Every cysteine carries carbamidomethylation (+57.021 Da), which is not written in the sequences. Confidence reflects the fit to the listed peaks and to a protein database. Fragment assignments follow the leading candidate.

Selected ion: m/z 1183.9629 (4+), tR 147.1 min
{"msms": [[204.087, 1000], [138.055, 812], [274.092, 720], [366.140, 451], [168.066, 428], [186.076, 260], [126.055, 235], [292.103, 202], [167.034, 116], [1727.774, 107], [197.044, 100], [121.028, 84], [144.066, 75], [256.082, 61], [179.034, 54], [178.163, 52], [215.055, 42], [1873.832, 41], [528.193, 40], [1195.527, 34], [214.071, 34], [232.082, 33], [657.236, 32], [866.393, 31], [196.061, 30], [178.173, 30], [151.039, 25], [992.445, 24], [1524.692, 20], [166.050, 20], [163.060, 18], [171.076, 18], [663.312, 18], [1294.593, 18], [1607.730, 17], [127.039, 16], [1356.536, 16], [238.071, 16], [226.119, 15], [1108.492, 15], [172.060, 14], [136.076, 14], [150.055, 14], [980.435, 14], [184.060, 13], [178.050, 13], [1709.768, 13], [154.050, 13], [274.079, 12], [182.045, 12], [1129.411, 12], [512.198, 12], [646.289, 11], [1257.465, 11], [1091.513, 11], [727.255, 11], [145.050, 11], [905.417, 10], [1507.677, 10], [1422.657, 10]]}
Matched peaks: -
Rank 1: not identified
Measured neutral mass: 4731.822 Da

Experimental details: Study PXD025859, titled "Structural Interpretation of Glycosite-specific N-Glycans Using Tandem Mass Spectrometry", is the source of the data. Experimental condition: organism: Mus musculus; material: brain; treatment: untreated; extract: C18 desalting, MAX then HILIC glycopeptide enrichment. Proteins were digested with trypsin. Instrument and fragmentation method: Orbitrap Fusion Lumos, HCD.